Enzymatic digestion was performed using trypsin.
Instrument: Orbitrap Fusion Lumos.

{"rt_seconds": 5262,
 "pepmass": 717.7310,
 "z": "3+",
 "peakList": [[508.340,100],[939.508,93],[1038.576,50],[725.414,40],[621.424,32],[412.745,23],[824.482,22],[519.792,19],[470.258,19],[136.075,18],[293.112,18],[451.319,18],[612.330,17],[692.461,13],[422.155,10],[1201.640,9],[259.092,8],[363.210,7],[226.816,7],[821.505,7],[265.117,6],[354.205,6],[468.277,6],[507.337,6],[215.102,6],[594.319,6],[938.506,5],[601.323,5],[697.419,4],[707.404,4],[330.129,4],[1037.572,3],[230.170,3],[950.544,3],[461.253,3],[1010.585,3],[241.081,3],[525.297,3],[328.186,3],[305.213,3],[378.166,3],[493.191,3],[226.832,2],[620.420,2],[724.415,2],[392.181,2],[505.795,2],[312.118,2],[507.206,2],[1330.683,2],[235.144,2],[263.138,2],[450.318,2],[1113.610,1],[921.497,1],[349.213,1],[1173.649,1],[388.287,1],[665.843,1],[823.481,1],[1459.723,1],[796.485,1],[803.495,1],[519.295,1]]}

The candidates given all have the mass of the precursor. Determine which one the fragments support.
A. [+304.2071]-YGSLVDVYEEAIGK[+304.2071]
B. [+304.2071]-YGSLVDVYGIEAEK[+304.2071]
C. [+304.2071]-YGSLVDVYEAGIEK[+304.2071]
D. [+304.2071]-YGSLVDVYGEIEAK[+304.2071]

A; [+304.2071]-YGSLVDVYEEAIGK[+304.2071]. Count the b and y ions that match: 17 for A, 11 for B, 13 for C and 11 for D.

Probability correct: 99%
Matched peaks: 136.075 is Y immonium, 215.102 is internal VD, 235.144 is internal VY-CO, 241.081 is internal EE-H2O, 259.092 is internal EE, 263.138 is internal VY, 265.117 is internal YE-CO, 293.112 is internal YE, 305.213 is tag ion, 312.118 is internal EEA-H2O, 328.186 is internal LVD, 330.129 is internal EEA, 378.166 is internal DVY, 392.181 is internal VYE, 422.155 is internal YEE, 451.319 is y1, 468.277 is b1, 493.191 is internal YEEA, 507.206 is internal DVYE, 508.340 is y2, 525.297 is b2, 594.319 is b3-H2O, 612.330 is b3, 621.424 is y3, 692.461 is y4, 697.419 is a4, 707.404 is b4-H2O, 725.414 is b4, 796.485 is a5, 803.495 is y5-H2O, 821.505 is y5, 824.482 is b5, 921.497 is b6-H2O, 939.508 is b6, 950.544 is y6, 1010.585 is a7, 1038.576 is b7, 1113.610 is y7, 1173.649 is a8, 1201.640 is b8, 1330.683 is b9, 1459.723 is b10